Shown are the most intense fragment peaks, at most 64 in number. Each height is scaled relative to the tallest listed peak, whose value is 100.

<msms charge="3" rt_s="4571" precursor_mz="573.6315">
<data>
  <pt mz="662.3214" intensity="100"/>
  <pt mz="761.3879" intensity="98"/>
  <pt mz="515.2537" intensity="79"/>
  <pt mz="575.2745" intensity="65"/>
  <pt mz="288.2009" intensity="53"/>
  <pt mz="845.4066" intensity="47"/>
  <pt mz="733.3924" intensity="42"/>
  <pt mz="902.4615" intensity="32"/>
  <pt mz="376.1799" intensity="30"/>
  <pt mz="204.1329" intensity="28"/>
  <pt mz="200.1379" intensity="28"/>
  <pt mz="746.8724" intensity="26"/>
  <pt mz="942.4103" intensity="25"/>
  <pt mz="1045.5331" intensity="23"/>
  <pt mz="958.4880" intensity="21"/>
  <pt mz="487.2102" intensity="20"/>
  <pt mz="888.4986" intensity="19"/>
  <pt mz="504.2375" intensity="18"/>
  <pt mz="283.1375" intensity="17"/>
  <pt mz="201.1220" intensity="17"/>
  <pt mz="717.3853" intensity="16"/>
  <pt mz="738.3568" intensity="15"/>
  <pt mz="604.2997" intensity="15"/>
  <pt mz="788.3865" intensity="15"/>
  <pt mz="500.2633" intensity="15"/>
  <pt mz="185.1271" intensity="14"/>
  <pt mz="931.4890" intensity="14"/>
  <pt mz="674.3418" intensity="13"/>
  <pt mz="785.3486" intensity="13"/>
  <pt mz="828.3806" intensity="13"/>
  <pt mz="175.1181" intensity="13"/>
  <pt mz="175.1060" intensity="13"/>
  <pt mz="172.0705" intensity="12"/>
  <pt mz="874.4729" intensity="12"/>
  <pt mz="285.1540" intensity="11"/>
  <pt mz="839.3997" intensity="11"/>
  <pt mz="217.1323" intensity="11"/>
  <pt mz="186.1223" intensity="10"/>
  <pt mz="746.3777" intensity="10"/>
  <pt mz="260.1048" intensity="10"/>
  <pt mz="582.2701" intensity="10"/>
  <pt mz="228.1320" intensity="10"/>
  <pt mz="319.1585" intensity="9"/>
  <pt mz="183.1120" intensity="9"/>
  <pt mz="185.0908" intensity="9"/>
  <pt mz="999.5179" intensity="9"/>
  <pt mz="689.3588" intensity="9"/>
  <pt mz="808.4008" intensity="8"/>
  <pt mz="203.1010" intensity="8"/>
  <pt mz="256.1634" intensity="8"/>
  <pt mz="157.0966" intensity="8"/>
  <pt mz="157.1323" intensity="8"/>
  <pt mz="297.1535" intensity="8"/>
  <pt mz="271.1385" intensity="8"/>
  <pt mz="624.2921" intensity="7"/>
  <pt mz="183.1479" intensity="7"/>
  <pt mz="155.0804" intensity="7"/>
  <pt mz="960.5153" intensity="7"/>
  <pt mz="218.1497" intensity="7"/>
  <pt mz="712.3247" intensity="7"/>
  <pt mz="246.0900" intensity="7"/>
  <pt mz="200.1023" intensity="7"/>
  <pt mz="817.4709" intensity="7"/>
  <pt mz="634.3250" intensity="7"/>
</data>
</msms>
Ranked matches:
  RVGSDFVLGNVAQGDGK - very high, 99%
Mods: none
Molecular formula: C73H119N23O25
Calculated monoisotopic mass: 1717.8747 Da
Mass error: -1.2 ppm
Bond coverage: 11 of 16
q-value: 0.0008
Order taken from the database: R1-D5, G16-K17
Interpreted peaks:
* 204.1329 = y2
* 319.1585 = y3
* 376.1799 = y4
* 504.2375 = y5
* 575.2745 = y6
* 674.3418 = y7
* 788.3865 = y8
* 845.4066 = y9
* 958.4880 = y10
* 515.2537 = b5
* 662.3214 = b6
* 761.3879 = b7
* 874.4729 = b8
* 931.4890 = b9
* 1045.5331 = b10
* 186.1223 = y2-H2O
* 487.2102 = y5-NH3
* 828.3806 = y9-NH3
* 634.3250 = a6
* 733.3924 = a7
* 157.0966 = VG internal
* 172.0705 = GN internal
* 200.1023 = AQ internal
* 271.1385 = GNV internal
* 285.1540 = LGN internal

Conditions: enzyme=trypsin. Instrument of acquisition: Q Exactive.